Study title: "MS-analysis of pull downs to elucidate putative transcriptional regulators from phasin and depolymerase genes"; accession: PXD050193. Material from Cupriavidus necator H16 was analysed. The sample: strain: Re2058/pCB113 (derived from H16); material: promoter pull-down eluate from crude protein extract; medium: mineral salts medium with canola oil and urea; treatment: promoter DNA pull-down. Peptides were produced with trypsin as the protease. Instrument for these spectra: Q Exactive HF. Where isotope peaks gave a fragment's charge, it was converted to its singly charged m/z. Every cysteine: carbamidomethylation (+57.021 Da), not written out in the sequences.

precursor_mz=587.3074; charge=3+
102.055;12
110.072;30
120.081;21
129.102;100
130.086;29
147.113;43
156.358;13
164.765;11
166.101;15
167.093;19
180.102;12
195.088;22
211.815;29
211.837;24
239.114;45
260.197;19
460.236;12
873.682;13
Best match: THSMLKDQVM[Oxidation]EALLK, about even / THSM[Oxidation]LKDQVMEALLK, less likely
Precursor neutral mass: 1758.900 Da
Identified fragments (top candidate): 102.055 = Imm-E, 110.072 = Imm-H, 129.102 = y1-H2O, 130.086 = y1-NH3, 147.113 = y1, 239.114 = b2, 260.197 = y2